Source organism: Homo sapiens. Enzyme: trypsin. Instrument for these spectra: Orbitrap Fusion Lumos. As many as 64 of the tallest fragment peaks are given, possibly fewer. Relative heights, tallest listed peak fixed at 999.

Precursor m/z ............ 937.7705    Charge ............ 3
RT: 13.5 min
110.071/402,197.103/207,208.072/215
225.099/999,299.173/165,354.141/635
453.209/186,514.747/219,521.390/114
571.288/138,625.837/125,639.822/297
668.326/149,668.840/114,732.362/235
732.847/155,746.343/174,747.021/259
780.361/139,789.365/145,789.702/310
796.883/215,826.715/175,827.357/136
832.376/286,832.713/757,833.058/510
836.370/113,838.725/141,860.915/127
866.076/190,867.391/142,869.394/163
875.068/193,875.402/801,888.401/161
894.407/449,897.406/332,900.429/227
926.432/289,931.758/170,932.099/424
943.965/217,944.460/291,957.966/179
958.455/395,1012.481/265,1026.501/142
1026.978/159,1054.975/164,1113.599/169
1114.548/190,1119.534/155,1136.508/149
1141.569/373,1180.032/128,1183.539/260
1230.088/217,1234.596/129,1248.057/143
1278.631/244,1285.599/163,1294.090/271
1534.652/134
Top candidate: SHEVYRQQLHGQEQGHHGQEEQGL
Confidence: 99%
Elemental formula: C117H175N41O41
Calculated monoisotopic mass: 2810.2869 Da
Precursor mass error: +1.0 ppm
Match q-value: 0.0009
Measured neutral mass: 2810.290 Da
Residues the ladder does not order: S1-H2, Y5-Q7, G15-H16, Q19-E20, Q22-L24
Peak identities:
110.071 → imm(H)
197.103 → a2
225.099 → b2
299.173 → y3-18
354.141 → b3
453.209 → b4
514.747 → b8(2+)
571.288 → b9(2+)
639.822 → b10(2+)
668.326 → b11(2+)
732.362 → b12(2+)
796.883 → b13(2+)
827.357 → y15-17(2+)
860.915 → b14(2+)
897.406 → y8
900.429 → b7
931.758 → p-18(3+)
932.099 → p-17(3+)
957.966 → b16(2+)
1026.501 → b17(2+)
1054.975 → b18(2+)
1141.569 → b9
1180.032 → y20(2+)
1183.539 → b20(2+)
1248.057 → b21(2+)
1278.631 → b10
1285.599 → y22-17(2+)
1294.090 → y22(2+)